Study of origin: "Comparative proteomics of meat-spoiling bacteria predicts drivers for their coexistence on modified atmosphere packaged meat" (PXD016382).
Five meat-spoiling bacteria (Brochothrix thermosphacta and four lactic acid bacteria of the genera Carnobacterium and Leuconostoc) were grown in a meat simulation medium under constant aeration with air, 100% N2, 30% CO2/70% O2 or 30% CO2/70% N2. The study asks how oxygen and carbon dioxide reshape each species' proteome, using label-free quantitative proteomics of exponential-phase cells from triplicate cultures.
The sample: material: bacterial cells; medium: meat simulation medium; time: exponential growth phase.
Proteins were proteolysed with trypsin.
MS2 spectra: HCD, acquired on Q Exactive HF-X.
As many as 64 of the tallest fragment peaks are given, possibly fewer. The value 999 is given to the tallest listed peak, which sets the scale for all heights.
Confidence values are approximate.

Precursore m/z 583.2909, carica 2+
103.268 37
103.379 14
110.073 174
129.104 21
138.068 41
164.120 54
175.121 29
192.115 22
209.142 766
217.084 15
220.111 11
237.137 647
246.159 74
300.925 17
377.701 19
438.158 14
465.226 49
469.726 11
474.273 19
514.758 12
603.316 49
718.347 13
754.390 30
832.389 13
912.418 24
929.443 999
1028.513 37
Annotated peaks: [(175.121, "y1 +R"), (246.159, "y2 +A"), (474.273, "y4 +VE"), (603.316, "y5 +E"), (718.347, "y6 +D"), (832.389, "y7 +N"), (929.443, "y8 +P"), (465.226, "y8 2+"), (1028.513, "y9 +V"), (514.758, "y9 2+"), (237.137, "b2 +HV"), (912.418, "y8-NH3"), (209.142, "a2"), (110.073, "H immonium")]
Interpretation: HVPNDEVEAR
Confidence: 99%
Modifications: none | Chemical formula: C48H76N16O18 | Theoretical neutral mass: 1164.5523 Da | Explained intensity: 90% | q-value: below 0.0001 | From protein: ABC transporter ATP-binding protein (KII88_08365, A0AB35G127) | Residues: 403-412 | Precursor neutral mass: 1164.567 Da | Stretches of unproven order: V7-E8